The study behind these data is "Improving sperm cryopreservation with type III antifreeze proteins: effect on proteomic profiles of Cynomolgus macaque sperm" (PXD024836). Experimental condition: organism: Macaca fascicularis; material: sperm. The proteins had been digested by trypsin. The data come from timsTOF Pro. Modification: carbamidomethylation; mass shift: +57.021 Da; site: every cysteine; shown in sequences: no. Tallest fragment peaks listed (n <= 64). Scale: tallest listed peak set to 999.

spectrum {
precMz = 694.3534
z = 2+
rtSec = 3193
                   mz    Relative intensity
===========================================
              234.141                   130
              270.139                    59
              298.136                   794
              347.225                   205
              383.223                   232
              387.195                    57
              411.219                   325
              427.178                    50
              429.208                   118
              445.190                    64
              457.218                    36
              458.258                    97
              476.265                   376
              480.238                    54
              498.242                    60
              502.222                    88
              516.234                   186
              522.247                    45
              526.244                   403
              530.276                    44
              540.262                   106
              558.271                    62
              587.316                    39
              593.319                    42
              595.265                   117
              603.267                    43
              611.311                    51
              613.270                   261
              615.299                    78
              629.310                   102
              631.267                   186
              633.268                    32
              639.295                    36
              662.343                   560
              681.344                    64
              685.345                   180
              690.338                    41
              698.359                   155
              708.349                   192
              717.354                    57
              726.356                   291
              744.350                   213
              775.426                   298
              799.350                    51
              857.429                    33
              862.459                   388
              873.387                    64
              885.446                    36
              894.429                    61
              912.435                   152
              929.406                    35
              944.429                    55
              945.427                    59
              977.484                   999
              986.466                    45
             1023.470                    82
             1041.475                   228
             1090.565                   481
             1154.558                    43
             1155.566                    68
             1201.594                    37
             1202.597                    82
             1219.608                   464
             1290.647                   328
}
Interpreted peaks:
234.141  y2
270.139  a3
298.136  b3
347.225  y3
383.223  a4
387.195  int(SLW)
411.219  b4
429.208  int(LWE)
445.190  int(EIDS)
458.258  y4-H2O
476.265  y4
480.238  y8-H2O++
502.222  int(DSLW)
526.244  b5
595.265  b6-H2O
613.270  b6
662.343  y5
685.345  parent-H2O++
698.359  a7
708.349  b7-H2O
726.356  b7
775.426  y6
862.459  y7
894.429  b8-H2O
912.435  b8
977.484  y8
1023.470  b9-H2O
1041.475  b9
1090.565  y9
1154.558  b10
1201.594  y10-H2O
1219.608  y10
1290.647  y11
Hits: {"PAEIDSLWEISK": "90%"}
Intensity explained: 80%
Measured neutral mass: 1386.692 Da